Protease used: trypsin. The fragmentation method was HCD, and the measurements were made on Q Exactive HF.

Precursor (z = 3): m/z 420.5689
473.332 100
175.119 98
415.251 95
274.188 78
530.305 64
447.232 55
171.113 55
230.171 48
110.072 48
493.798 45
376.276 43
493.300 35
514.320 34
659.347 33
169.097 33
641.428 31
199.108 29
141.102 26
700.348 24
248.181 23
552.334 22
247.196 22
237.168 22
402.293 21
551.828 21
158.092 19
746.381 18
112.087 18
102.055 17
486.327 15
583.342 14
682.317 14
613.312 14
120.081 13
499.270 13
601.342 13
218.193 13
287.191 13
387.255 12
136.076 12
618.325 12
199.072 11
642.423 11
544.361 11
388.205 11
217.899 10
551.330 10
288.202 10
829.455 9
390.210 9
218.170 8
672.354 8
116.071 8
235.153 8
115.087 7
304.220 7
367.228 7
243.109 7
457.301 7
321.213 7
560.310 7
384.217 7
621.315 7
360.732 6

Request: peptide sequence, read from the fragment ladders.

Neutral precursor mass: 1258.685 Da, from m/z 420.5689 at charge 3+.

y series, C-terminal residue first, counted from water plus a proton (19.018):
y1 175.119: +156.101 = R
y2 288.202: +113.083 = L/I
y ion 530.305: +242.103 = a gap that may be N + Q (this step gives no order)
y ion 659.347: +129.042 = E
y ion 746.381: +87.034 = S
Step from the final y ion to the whole peptide (MH+): 513.31 = a gap that may be Q + R, after taking off the terminal +229.16 (this step gives no order)

b ions: N-terminus first, starting mass one proton (1.007):
b1 287.191: +286.184 = G with the terminal +229.16
b2 415.251: +128.060 = Q
b3 514.320: +99.069 = V

Partial sequence: (tmt)-GQVSE(242.103 Da)LR. Leu and Ile weigh the same, so both are written L.

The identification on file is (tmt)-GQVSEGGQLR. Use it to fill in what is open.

242.103 Da is GGQ, whose residues add up to 242.102.
Total: 1258.683 Da calculated, 1258.685 Da from the precursor.

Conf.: 0.99
Peak assignments:
ion	m/z
Imm-E	102.06
Imm-R-NH3	112.09
y1-NH3	158.09
y1	175.12
tag ion	230.17
internal-GGQ	243.11
b1	287.19
y2	288.20
a2	387.26
b2	415.25
a3	486.33
b3	514.32
y5	530.31
b4-H2O	583.34
y6	659.35
y7	746.38